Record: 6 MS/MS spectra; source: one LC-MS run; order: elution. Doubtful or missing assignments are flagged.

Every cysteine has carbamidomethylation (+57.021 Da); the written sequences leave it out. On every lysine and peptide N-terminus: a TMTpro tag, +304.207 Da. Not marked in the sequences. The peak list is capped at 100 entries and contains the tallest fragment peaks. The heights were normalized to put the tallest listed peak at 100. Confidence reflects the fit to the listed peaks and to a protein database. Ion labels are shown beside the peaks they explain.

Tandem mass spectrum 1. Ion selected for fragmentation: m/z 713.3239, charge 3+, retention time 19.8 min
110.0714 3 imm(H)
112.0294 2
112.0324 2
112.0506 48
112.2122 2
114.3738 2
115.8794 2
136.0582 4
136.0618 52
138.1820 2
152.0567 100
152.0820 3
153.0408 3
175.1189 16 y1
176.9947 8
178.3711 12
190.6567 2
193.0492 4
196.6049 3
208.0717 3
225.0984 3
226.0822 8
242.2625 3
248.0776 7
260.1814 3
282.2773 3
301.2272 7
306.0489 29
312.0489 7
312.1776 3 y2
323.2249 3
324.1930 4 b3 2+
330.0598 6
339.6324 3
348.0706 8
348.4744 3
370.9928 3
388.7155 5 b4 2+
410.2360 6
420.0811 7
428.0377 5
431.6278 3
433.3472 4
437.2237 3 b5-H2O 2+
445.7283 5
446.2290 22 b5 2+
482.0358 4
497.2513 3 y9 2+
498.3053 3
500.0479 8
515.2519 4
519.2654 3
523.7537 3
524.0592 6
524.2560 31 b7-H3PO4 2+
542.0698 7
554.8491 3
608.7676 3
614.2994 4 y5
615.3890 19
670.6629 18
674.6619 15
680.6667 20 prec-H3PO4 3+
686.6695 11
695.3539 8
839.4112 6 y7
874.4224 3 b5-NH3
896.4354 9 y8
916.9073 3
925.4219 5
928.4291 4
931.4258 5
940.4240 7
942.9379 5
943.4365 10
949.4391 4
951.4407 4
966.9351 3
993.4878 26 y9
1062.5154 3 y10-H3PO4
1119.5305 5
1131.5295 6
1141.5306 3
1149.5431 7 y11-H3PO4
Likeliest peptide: GREEDSS(+79.97)PGPQSQSHR
ID confidence: 0.90
Other possibilities: GREEDS(+79.97)SPGPQSQSHR 0.10
Modifications: phosphorylation on S7
Error: -0.5 ppm
Share of listed intensity explained: 23%
Residues whose order the peaks leave open: G1-E3, S6-S7, P10-Q11, S12-S14

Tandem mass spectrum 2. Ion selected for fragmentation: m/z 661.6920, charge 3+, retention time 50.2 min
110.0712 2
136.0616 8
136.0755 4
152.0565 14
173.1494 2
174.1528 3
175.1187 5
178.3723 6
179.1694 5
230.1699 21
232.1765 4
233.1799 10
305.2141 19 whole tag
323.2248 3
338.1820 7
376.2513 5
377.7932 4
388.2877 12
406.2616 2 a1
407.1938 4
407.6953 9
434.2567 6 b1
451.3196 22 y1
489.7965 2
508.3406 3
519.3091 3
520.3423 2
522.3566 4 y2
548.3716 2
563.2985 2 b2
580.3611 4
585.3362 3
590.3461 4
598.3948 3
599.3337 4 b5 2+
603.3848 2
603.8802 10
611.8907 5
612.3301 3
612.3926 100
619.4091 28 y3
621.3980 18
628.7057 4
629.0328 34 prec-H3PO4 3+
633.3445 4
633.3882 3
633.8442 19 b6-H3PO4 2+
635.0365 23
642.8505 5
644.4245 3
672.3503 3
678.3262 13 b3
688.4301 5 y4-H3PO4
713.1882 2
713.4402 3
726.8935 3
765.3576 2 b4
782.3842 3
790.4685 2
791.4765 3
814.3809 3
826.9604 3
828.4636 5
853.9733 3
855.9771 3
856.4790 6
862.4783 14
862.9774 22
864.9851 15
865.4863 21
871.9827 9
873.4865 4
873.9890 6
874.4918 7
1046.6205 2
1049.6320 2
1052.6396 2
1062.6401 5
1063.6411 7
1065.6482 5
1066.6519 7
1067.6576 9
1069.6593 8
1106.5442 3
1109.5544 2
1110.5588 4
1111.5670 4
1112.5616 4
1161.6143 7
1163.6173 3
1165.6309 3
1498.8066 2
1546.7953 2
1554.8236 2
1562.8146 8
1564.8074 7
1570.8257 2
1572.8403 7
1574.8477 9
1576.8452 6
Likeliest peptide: EEDSKS(+79.97)PAK
ID confidence: 0.99
Modifications: phosphorylation on S6
Error: -0.1 ppm
Share of listed intensity explained: 21%
Residues whose order the peaks leave open: none

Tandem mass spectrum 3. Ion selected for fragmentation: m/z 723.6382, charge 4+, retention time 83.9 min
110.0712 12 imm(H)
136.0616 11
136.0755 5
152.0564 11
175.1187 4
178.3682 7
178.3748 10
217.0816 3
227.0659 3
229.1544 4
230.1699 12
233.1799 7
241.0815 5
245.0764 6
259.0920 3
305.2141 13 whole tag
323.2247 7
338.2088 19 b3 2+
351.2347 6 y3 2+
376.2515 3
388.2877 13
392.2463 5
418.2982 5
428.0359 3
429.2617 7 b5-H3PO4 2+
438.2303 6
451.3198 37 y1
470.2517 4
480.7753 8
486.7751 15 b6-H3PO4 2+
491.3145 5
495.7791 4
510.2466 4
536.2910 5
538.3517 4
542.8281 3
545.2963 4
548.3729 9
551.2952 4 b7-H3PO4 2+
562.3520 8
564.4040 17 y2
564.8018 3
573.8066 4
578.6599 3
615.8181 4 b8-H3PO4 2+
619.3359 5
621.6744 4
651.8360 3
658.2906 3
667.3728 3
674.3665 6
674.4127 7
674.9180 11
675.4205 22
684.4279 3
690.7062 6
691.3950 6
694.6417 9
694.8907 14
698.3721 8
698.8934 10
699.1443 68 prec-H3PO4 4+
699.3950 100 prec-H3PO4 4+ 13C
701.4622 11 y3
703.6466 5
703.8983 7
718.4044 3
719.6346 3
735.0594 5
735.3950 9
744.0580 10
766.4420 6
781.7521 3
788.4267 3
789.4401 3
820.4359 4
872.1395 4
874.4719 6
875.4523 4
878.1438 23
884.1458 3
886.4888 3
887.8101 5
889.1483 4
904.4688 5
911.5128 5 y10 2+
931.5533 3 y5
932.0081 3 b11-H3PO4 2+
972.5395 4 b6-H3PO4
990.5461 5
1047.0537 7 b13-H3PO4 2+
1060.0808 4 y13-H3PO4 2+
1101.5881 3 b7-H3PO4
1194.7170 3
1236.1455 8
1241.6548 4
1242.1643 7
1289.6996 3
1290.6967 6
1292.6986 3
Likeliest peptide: RVDLS(+79.97)DEEAKETEHLK
ID confidence: 0.99
Modifications: phosphorylation on S5
Error: -0.8 ppm
Share of listed intensity explained: 42%
Residues whose order the peaks leave open: R1-D3, L4-D6, E7-E11, T12-E13

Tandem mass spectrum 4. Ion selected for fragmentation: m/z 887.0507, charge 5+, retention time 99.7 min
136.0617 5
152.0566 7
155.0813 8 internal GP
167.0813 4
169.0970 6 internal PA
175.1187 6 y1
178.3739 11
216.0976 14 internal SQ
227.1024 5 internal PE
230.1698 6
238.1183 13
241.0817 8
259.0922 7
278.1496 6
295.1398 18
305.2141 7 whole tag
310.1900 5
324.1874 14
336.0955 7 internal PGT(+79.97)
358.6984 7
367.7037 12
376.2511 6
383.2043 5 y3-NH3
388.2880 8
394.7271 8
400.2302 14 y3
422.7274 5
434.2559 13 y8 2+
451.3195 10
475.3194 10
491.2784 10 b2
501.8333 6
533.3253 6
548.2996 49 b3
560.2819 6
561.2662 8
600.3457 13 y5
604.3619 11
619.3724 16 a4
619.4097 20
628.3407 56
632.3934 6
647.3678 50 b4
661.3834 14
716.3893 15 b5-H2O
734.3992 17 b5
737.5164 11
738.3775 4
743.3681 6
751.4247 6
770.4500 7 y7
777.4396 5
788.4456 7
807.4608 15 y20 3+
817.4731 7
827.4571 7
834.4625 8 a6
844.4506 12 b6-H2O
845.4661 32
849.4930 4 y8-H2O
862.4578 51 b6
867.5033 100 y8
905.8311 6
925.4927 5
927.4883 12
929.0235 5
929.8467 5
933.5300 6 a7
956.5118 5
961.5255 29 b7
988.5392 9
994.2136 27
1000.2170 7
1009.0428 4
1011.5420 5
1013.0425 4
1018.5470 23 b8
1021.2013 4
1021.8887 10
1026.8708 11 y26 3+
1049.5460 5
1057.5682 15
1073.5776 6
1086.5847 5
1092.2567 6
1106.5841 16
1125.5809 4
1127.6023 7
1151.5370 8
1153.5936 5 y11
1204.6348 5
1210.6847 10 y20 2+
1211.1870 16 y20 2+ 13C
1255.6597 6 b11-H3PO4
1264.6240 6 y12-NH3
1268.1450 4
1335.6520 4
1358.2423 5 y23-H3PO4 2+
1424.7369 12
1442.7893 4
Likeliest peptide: GEGVSQVGPGT(+79.97)PPAPES(+79.97)PRKPISGVQGNDPGISLPQR
ID confidence: 0.80
Other possibilities: GEGVSQVGPGT(+79.97)PPAPESPRKPIS(+79.97)GVQGNDPGISLPQR 0.05

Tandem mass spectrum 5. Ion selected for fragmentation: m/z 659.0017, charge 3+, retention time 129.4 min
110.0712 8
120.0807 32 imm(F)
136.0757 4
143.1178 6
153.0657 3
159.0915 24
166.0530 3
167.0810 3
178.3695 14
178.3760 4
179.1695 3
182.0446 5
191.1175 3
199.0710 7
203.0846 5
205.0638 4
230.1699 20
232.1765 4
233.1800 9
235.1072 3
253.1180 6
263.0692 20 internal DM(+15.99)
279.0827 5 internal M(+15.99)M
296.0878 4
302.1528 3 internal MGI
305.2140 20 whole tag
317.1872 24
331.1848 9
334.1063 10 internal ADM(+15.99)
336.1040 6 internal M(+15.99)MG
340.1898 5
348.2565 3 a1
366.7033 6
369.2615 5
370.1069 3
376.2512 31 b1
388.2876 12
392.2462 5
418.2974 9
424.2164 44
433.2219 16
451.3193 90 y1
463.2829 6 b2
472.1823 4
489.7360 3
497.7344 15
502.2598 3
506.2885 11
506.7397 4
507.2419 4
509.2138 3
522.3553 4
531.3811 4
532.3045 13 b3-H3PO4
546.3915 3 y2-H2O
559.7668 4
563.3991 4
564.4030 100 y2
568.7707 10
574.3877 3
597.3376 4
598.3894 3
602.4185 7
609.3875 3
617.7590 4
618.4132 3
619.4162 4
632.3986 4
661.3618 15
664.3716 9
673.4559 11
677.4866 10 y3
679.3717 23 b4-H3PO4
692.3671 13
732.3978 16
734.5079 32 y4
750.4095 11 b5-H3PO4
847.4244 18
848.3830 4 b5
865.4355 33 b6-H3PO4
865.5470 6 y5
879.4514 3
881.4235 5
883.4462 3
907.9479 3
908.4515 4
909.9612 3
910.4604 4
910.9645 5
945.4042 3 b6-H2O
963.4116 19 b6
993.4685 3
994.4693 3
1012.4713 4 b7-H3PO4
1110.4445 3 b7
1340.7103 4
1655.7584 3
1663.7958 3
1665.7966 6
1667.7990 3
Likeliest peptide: ASS(+79.97)FADM(+15.99)MGILK
ID confidence: 0.98
Modifications: phosphorylation on S3 and oxidation on M7
Error: -1.0 ppm
Share of listed intensity explained: 48%
Residues whose order the peaks leave open: S3-A5

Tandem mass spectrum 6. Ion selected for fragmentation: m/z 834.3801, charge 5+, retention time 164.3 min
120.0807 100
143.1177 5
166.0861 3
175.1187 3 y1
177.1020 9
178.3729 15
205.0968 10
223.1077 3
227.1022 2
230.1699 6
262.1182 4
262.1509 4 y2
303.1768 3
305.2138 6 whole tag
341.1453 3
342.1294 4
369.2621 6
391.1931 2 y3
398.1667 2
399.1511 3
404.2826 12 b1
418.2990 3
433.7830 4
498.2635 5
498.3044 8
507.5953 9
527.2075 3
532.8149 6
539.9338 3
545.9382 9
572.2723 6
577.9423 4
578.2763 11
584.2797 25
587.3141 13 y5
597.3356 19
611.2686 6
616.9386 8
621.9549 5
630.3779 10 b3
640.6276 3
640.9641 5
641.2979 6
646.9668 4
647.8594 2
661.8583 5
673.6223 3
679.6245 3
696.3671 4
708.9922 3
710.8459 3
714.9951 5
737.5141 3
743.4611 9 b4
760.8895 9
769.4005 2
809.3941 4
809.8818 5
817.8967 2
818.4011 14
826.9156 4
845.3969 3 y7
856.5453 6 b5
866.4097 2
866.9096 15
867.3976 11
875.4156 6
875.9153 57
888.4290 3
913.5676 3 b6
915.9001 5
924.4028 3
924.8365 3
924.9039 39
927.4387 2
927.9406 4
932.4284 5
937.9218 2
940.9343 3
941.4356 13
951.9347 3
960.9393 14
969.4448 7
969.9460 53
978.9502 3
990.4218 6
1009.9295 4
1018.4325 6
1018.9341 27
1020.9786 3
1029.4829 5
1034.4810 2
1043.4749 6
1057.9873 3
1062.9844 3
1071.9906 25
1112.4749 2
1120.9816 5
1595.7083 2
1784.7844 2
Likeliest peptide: VPELLGPEDQLVLGPDQPEDEVGES(+79.97)S(+79.97)EEEPVESR
ID confidence: 0.90
Modifications: phosphorylation on S25 and phosphorylation on S26
Error: -0.7 ppm
Share of listed intensity explained: 9%
Residues whose order the peaks leave open: P2-E3, P7-E27, P30-V31

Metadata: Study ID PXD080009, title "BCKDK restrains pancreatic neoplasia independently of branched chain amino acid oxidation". Sample source (organism): Mus musculus. Mouse pancreas tissue from a KRAS G12D PanIN model was analysed to study the role of BCKDK and BCKDH complex loss in pancreatic neoplasia. Phosphopeptides were enriched and quantified with TMT 16-plex labelling. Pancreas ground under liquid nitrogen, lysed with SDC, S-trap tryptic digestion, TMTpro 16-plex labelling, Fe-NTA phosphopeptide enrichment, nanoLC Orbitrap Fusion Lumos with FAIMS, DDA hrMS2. Sample details: material: pancreas tissue; extract: phosphopeptide enrichment (Fe-NTA). The proteins were cleaved with trypsin. Instrument: Orbitrap Fusion Lumos; fragmentation: HCD.